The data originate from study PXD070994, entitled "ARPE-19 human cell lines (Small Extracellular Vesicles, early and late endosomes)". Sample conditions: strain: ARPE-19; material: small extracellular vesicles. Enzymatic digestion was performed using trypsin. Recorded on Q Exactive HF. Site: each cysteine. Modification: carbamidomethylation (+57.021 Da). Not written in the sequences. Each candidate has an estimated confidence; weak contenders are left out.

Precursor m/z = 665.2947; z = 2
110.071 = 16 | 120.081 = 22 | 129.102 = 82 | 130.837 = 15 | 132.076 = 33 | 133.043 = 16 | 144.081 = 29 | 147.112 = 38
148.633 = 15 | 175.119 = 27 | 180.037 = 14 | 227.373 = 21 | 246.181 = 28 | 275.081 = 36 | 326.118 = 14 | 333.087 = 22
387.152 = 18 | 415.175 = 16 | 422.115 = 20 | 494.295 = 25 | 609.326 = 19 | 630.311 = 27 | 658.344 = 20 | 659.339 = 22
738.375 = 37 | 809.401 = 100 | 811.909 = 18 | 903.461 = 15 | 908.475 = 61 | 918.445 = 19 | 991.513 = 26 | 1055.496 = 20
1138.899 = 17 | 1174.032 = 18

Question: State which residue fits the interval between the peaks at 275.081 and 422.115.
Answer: The distance between the peaks is 147.034, which fits the residue mass of methionine (M) with oxidation, 147.035.

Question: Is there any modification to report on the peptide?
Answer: Yes, namely oxidation on M3.

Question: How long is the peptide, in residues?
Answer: 11 residues.

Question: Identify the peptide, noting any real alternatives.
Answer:
#1 NCM[+15.9949]VAEDFTVK, probability 99%

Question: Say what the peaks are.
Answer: {"120.08": "F immonium", "129.10": "y1-H2O", "133.04": "C(cam) immonium", "147.11": "y1", "246.18": "y2", "275.08": "b2", "422.12": "b3", "494.30": "y4", "609.33": "y5", "738.38": "y6", "809.40": "y7", "908.48": "y8", "991.51": "y9-CH4SO", "1055.50": "y9"}

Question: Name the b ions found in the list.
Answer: b2 and b3.

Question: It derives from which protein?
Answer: Insulin-like growth factor 1 receptor (IGF1R, P08069), residues 1140 to 1150.

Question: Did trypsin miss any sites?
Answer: None were missed.